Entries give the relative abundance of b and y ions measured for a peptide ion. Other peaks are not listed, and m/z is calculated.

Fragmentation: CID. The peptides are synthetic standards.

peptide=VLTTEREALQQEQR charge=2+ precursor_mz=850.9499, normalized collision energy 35
[303.178,43] = y2
[314.207,3] = b3
[415.224,2] = b7^2
[415.255,2] = b4
[432.220,6] = y3
[501.254,1] = y8^2
[507.285,1] = b9^2
[544.298,3] = b5
[560.279,16] = y4
[571.314,5] = b10^2
[579.305,75] = y9^2
[635.344,4] = b11^2
[643.826,6] = y10^2
[688.337,22] = y5
[694.350,7] = y11^2
[699.865,3] = b12^2
[700.399,16] = b6
[744.874,11] = y12^2
[801.416,40] = y13^2
[801.421,40] = y6
[829.441,100] = b7
[872.458,53] = y7
[900.479,16] = b8
[1001.501,37] = y8
[1013.563,29] = b9
[1141.621,39] = b10
[1157.602,1] = y9
[1269.680,24] = b11
[1286.645,1] = y10
[1387.692,1] = y11
[1398.722,75] = b12
[1488.740,1] = y12
[1526.781,20] = b13

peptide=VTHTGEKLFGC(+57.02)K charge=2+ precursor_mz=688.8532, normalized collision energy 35
[201.123,1] = b2
[307.143,3] = y2
[313.151,1] = b6^2
[338.182,6] = b3
[364.165,10] = y3
[377.198,1] = b7^2
[439.230,8] = b4
[441.231,1] = y7^2
[469.742,1] = y8^2
[496.251,2] = b5
[507.274,2] = b9^2
[511.233,16] = y4
[520.266,3] = y9^2
[588.795,100] = y10^2
[615.800,16] = b11^2
[624.317,21] = y5
[625.294,21] = b6
[639.319,29] = y11^2
[752.412,13] = y6
[753.389,10] = b7
[866.473,5] = b8
[881.455,7] = y7
[938.476,39] = y8
[1013.541,13] = b9
[1039.524,38] = y9
[1070.563,4] = b10
[1176.583,4] = y10
[1230.594,5] = b11

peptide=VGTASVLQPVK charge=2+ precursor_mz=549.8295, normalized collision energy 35
[157.097,1] = b2
[246.181,2] = y2
[258.145,8] = b3
[292.692,1] = y5^2
[329.182,13] = b4
[342.226,1] = y6^2
[343.234,100] = y3
[385.742,2] = y7^2
[416.214,8] = b5
[421.261,3] = y8^2
[471.293,96] = y4
[471.785,96] = y9^2
[500.295,9] = y10^2
[515.282,32] = b6
[584.377,93] = y5
[628.366,39] = b7
[683.445,40] = y6
[756.425,64] = b8
[770.477,97] = y7
[841.514,26] = y8
[853.478,3] = b9
[942.562,9] = y9
[952.546,43] = b10
[999.583,9] = y10